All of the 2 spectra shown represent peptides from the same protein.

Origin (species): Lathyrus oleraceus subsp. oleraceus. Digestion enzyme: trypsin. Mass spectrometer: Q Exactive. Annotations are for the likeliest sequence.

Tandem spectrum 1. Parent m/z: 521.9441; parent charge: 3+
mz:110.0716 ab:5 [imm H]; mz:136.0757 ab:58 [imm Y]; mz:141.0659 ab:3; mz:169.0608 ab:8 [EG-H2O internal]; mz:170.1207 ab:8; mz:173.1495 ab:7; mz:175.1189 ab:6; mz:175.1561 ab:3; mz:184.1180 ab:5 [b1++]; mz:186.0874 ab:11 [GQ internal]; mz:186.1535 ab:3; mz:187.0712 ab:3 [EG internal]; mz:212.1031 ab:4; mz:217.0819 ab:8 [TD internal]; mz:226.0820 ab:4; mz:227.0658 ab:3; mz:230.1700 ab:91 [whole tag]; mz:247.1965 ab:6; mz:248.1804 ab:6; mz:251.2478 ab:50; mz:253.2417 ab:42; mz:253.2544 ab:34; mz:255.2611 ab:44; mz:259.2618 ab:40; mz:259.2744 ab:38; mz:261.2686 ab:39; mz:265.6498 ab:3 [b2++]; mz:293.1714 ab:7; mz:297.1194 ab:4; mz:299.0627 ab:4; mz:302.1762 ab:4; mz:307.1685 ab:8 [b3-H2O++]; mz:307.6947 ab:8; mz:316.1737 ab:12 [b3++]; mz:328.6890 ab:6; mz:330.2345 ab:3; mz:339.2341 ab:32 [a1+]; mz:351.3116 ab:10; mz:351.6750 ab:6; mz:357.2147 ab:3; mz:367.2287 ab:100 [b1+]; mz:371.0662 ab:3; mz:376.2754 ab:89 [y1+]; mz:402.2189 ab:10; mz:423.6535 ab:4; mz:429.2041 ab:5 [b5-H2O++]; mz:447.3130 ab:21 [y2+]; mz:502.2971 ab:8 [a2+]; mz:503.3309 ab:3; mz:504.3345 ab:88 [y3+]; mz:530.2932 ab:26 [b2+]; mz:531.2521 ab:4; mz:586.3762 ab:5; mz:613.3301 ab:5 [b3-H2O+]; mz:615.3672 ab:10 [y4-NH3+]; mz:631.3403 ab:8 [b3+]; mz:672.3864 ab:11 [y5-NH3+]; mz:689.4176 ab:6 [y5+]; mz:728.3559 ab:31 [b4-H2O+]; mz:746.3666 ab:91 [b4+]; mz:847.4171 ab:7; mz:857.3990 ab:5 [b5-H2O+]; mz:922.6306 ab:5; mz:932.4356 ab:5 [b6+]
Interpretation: [TMT6plex]-HYTDEGQGAK[TMT6plex]
Est. probability: 0.99

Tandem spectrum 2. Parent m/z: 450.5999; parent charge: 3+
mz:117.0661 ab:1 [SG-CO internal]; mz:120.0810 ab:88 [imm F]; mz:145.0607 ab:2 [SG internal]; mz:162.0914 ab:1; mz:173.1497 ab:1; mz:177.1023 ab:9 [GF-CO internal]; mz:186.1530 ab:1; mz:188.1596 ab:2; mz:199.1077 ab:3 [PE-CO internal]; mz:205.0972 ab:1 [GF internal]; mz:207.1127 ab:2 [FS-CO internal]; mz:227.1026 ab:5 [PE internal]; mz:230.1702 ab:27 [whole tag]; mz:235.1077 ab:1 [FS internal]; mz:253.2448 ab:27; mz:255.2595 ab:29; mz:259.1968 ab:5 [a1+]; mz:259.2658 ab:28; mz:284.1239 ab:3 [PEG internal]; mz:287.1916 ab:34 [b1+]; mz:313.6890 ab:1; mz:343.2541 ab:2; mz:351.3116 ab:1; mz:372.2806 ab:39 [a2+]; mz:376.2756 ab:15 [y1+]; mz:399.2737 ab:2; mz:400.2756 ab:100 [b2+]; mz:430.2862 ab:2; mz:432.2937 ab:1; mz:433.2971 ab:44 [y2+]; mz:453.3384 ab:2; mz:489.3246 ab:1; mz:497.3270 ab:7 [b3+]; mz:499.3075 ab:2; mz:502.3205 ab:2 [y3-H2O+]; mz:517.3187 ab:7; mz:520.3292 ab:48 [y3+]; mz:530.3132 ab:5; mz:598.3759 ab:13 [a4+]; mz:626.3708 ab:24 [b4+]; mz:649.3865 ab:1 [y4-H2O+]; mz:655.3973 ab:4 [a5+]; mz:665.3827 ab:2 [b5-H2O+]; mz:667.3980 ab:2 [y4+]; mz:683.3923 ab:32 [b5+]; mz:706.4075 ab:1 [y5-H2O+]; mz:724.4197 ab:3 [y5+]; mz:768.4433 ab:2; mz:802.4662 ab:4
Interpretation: [TMT6plex]-GLPEGFSGK[TMT6plex]
Est. probability: 0.99

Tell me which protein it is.
Uncharacterized protein (KIW84_076665, A0A9D5A3S9, Pisum sativum).

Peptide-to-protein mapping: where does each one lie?
HYTDEGQGAK (25-34), GLPEGFSGK (86-94).

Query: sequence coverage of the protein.
11% of the sequence (19 out of 169 residues).